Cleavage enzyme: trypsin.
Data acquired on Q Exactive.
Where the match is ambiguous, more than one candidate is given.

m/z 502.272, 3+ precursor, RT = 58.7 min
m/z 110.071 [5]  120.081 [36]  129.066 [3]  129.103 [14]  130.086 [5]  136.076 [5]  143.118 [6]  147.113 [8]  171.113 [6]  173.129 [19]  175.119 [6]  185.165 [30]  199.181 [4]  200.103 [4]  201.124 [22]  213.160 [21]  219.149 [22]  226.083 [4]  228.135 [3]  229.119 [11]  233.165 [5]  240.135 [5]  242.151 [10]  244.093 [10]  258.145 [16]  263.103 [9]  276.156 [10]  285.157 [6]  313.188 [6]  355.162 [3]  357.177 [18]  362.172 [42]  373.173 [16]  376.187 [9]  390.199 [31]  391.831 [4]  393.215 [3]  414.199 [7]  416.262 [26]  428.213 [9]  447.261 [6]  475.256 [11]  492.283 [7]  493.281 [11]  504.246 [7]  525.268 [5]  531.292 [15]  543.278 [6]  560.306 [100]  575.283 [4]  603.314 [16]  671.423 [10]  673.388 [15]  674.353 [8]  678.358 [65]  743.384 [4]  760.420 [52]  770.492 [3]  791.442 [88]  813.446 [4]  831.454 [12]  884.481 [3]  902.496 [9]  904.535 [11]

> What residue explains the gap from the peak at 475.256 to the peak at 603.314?
Peak-to-peak difference 128.058; matches glutamine (Q), residue mass 128.059.

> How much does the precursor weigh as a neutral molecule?
Take the m/z, subtract 1.00728, multiply what remains by 3, and you get 1503.794 Da.

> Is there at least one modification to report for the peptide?
None to report.

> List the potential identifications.
VFDLQAASIGLNEK
Estimated probability: 99%

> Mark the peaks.
y1 = 147.113, y2 = 276.156, y3 = 390.199, y5 = 560.306, y6 = 673.388, y7 = 760.420, y8 = 831.454, y9 = 902.496, b3 = 362.172, b4 = 475.256, b5 = 603.314, b6 = 674.353, y1-H2O = 129.103, y1-NH3 = 130.086, y2-H2O = 258.145, y3-NH3 = 373.173, y5-NH3 = 543.278, y8-H2O = 813.446, y9-H2O = 884.481, a2 = 219.149, a4 = 447.261, int(IG-CO) = 143.118, int(IG) = 171.113, int(SI-CO) = 173.129, int(QA) = 200.103, int(SI) = 201.124, int(NE-H2O) = 226.083, int(LN) = 228.135, int(DL) = 229.119, int(LQ) = 242.151, int(NE) = 244.093, int(FD) = 263.103, int(GLN) = 285.157, int(LQA) = 313.188, int(DLQ) = 357.177, int(FDL) = 376.187, int(GLNE) = 414.199, int(DLQA) = 428.213, int(FDLQ) = 504.246, F immonium = 120.081

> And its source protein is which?
Pyridine nucleotide-disulfide oxidoreductase (FUT82_17000, A0A0B7GSM5, Treponema phagedenis), residues 331 to 344.